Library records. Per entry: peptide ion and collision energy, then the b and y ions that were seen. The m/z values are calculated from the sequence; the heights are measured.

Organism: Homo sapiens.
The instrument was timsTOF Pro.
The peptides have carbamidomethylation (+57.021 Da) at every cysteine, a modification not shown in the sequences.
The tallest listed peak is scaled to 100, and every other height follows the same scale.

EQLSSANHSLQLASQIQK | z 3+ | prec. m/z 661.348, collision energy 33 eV
- 337.695 , 33 y(6)^2
- 388.255 , 23 y(3)
- 434.201 , 18 b(8)^2
- 458.225 , 23 b(4)
- 458.267 , 28 y(8)^2
- 516.314 , 21 y(4)
- 534.259 , 8 b(10)^2
- 545.257 , 21 b(5)
- 558.325 , 17 y(10)^2
- 603.346 , 3 y(5)
- 626.854 , 22 y(11)^2
- 674.383 , 25 y(6)
- 683.875 , 25 y(12)^2
- 762.910 , 14 y(14)^2
- 787.467 , 28 y(7)
- 797.895 , 22 b(15)^2
- 806.426 , 23 y(15)^2
- 854.437 , 21 b(16)^2
- 862.968 , 100 y(16)^2
- 915.526 , 16 y(8)
- 1115.642 , 17 y(10)

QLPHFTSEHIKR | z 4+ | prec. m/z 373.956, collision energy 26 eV
- 303.214 , 100 y(2)
- 416.298 , 44 y(3)
- 509.277 , 50 y(8)^2
- 553.357 , 49 y(4)
- 577.807 , 54 y(9)^2
- 682.399 , 64 y(5)
- 769.432 , 30 y(6)
- 870.479 , 15 y(7)
- 1017.548 , 36 y(8)

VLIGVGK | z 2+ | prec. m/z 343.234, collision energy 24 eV
- 204.134 , 59 y(2)
- 303.203 , 71 y(3)
- 360.224 , 100 y(4)
- 473.308 , 64 y(5)
- 586.392 , 79 y(6)

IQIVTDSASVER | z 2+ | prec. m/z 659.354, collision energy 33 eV
- 242.150 , 53 b(2)
- 304.162 , 32 y(2)
- 355.234 , 35 b(3)
- 403.230 , 14 y(3)
- 454.302 , 19 b(4)
- 561.299 , 41 y(5)
- 648.331 , 25 y(6)
- 757.409 , 40 b(7)
- 763.358 , 29 y(7)
- 864.406 , 100 y(8)
- 963.474 , 16 y(9)
- 1076.558 , 26 y(10)

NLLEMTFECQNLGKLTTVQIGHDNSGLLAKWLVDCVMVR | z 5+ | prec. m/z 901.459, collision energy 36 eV
- 390.181 , 83 y(6)^2
- 439.715 , 93 y(7)^2
- 496.257 , 100 y(8)^2
- 589.296 , 69 y(9)^2
- 664.327 , 59 y(5)
- 779.354 , 84 y(6)
- 849.417 , 83 b(7)
- 878.422 , 92 y(7)
- 896.442 , 34 b(15)^2
- 991.506 , 80 y(8)
- 1177.586 , 46 y(9)

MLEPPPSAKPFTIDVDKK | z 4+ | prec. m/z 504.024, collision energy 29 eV
- 245.132 , 70 b(2)
- 275.208 , 82 y(2)
- 374.174 , 62 b(3)
- 390.235 , 76 y(3)
- 471.227 , 55 b(4)
- 476.252 , 65 b(9)^2
- 489.303 , 79 y(4)
- 531.795 , 73 y(9)^2
- 604.330 , 59 y(5)
- 631.361 , 66 y(11)^2
- 717.414 , 41 y(6)
- 723.404 , 76 y(13)^2
- 752.365 , 17 b(7)
- 771.930 , 100 y(14)^2
- 818.462 , 58 y(7)
- 820.456 , 80 y(15)^2
- 965.530 , 72 y(8)
- 1062.583 , 52 y(9)
- 1190.678 , 30 y(10)